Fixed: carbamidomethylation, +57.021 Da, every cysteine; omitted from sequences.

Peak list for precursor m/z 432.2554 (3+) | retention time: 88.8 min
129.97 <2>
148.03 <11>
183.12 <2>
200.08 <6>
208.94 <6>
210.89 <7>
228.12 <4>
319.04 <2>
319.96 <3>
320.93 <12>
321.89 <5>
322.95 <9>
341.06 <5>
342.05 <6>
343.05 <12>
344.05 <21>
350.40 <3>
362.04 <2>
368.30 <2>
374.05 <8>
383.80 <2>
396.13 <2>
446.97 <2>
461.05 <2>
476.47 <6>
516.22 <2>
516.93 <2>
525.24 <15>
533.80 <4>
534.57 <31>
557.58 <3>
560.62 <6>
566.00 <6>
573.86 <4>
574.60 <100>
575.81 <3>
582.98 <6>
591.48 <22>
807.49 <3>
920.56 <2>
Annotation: y1-H2O = 129.97, y1 = 148.03, a2 = 200.08, b2 = 228.12, b3-H2O = 322.95, b3 = 341.06, y3 = 344.05, b8^2 = 476.47, b9^2 or y9-H2O^2 = 525.24, y9^2 = 534.57, b10^2 = 574.60
Call: NLLKVFHVPVE [firm]
Calculated mass: 1293.7445 Da; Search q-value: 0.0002; Source protein: Uncharacterized protein C458.02c (SPAC458.02c, Q9P3W6)

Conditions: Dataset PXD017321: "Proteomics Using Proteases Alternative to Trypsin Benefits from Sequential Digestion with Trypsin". Sample organism: Schizosaccharomyces pombe OY26. The sample: strain: oy26; material: whole cell lysate; extract: in-gel digest with GluC. The protease here was Glu-C. These are CID spectra acquired on LTQ Orbitrap Elite. Fragment masses are of low resolution, good to about 0.5 m/z.